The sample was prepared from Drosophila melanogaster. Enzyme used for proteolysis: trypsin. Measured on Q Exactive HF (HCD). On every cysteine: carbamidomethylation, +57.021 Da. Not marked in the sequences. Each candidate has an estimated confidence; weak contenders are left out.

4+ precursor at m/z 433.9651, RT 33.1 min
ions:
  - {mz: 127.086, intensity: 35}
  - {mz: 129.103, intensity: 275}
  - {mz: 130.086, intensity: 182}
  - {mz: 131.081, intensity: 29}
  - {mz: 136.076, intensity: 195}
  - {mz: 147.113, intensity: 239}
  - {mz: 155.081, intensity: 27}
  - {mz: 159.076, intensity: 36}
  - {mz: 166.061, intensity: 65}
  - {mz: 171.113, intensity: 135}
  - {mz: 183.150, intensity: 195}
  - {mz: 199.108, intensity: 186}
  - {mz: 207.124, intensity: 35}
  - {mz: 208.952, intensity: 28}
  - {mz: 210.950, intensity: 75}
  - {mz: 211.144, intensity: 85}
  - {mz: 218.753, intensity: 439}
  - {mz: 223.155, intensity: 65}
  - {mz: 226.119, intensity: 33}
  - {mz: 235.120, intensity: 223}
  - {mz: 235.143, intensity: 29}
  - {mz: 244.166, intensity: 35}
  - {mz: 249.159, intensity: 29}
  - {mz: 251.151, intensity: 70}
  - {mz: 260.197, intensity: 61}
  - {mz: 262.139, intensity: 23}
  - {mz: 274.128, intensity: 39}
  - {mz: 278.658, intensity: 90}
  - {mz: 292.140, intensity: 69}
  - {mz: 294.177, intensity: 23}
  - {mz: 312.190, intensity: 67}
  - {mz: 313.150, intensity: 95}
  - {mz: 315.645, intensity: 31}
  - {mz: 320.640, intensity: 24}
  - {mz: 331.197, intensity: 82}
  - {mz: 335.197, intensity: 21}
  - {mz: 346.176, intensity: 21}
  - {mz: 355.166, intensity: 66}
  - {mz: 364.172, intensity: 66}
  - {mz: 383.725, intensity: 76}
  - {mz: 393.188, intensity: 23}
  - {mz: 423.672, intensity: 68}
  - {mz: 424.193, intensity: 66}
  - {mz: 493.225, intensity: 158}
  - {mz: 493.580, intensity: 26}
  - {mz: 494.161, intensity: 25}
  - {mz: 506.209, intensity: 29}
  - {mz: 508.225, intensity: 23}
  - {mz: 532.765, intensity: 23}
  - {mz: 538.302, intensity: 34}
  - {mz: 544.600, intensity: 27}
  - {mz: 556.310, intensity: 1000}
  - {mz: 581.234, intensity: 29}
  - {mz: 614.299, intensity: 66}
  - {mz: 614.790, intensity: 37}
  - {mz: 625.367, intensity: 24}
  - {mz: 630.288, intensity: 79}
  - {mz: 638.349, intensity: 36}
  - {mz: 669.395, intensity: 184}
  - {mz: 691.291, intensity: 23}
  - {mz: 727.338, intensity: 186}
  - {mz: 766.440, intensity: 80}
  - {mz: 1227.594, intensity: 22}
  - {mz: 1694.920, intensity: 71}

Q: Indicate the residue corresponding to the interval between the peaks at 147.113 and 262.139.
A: Delta = 115.026; match: aspartate (D) (residue mass 115.027).

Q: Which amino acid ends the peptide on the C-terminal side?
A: That is lysine (K).

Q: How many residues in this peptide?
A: The peptide has 16 residues.

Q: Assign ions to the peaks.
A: 147.113 -> y1, 262.139 -> y2, 493.225 -> y5, 630.288 -> y6, 315.645 -> y6++, 727.338 -> y7, 364.172 -> y7++, 532.765 -> y10++, 1227.594 -> y11, 614.299 -> y11++, 544.600 -> y15+++, 159.076 -> b2, 393.188 -> b4, 129.103 -> y1-H2O, 130.086 -> y1-NH3, 355.166 -> y7-H2O++, 424.193 -> y8-NH3++, 131.081 -> a2, 292.140 -> int(GPH), 581.234 -> int(PHGSSD), 136.076 -> imm. Y

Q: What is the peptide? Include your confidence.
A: TGPHIYSIHPHGSSDK
Chance of being right: 99%
Likely co-fragmented peptide: TPIPQSPK (2+, m/z 434.25): 199.108 -> b2, 244.166 -> y2, 312.190 -> b3, 331.197 -> y3, 556.310 -> y5, 669.395 -> y6